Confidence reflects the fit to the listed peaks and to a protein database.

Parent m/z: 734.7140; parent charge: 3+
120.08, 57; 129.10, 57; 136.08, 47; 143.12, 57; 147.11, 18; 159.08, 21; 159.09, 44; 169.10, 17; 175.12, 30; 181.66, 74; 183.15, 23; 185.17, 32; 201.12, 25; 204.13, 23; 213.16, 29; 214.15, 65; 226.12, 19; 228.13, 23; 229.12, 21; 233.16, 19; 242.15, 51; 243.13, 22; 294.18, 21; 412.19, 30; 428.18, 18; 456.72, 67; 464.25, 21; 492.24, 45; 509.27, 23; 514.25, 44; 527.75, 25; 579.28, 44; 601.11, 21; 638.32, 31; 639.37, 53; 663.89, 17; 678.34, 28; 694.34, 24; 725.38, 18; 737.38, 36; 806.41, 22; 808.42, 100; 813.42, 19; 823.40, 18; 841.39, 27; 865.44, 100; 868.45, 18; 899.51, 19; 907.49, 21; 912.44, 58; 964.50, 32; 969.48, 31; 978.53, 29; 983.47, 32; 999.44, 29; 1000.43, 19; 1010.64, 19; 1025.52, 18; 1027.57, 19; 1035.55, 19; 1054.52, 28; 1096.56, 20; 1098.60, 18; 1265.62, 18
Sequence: unidentified

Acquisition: Species: Mus musculus. Recorded for this sample: material: keratinocytes; genotype: Cre-inducible TurboID-MAP3K1 transgenic. The protease here was trypsin. Setup: Orbitrap Eclipse, HCD.